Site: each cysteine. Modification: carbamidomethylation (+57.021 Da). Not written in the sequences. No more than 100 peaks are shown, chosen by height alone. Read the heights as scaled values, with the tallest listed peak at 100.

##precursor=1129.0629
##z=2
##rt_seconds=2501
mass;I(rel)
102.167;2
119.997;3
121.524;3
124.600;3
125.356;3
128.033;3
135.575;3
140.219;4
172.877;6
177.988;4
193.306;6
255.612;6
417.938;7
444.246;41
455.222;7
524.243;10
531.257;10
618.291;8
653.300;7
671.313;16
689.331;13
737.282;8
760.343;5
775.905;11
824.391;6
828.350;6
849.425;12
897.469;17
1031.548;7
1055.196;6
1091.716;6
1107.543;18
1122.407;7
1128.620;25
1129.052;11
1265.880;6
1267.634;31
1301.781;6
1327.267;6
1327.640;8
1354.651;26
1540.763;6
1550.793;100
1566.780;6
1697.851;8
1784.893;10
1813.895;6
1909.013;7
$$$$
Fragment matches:
y14: 1550.793
y4: 444.246
y11: 1267.634
y12: 1354.651
y8: 897.469
b8-H2O: 689.331
y15++: 849.425
y14++: 775.905
y16: 1784.893
y15: 1697.851
b6-H2O: 455.222
b18: 1813.895
Likeliest peptide: GSVASASFPVSPLCPQEVPEAK
How sure: 90%
Chemical formula: C99H157N25O33S
Precursor mass error: +0.7 ppm
Intensity explained: 53%
Cleavages seen: 7 of 21
Residues whose order the peaks leave open: G1-A6, P9-V10, P12-C14, P15-V18, P19-K22

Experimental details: Resource study generating reference LC-MS/MS spectra for synthetic tryptic peptides covering nearly all canonical human gene products. Peptide pools are measured with different fragmentation schemes; there are no biological conditions. Conditions of this sample: run type: standard. Frag. method: HCD. No biological sample was used; the peptides were synthesised.